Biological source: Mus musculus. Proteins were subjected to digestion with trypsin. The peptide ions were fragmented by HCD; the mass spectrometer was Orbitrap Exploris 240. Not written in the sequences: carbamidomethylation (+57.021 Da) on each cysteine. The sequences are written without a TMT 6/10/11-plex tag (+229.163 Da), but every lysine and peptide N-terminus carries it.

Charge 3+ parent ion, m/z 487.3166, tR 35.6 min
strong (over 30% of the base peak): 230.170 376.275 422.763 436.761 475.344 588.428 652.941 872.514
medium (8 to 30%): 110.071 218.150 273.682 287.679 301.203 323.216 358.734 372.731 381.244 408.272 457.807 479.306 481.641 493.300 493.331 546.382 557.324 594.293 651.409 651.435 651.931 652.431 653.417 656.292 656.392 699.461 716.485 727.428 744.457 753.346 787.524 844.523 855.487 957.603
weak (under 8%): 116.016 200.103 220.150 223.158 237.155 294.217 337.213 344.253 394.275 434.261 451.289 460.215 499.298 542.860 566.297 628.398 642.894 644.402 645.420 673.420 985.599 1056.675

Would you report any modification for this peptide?
No, there is none to report.

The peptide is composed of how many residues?
9 amino acid residues.

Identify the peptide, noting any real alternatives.
1. RSTVAQLVK (prob. 99%)

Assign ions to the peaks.
y2 = 475.344; y1 = 376.275; b6^2 = 436.761; y3 = 588.428; intact tag = 230.170; b6 = 872.514; b4-NH3 = 656.392; precursor-NH3^3 = 481.641; b7^2 = 493.300; b3-NH3 = 557.324; b5 = 744.457; b5-NH3 = 727.428; a6 = 844.523; b5^2 = 372.731; a7 = 957.603; y4-NH3 = 699.461; y4 = 716.485; b6-NH3 = 855.487; b3^2 = 287.679; y5 = 787.524; int(AQ) = 200.103; b4 = 673.420; b7 = 985.599; b4^2 = 337.213; a4 = 645.420; b2^2 = 237.155

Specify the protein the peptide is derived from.
ATP synthase F(1) complex subunit alpha, mitochondrial (Atp5f1a, Q03265), residues 253 to 261.

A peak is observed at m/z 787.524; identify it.
For m/z 787.524, the assignment is y5: the last 5 residues (AQLVK), charge 1+.

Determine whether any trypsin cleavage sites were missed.
1 (after R1).

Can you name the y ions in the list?
y1, y2, y3, y4 and y5.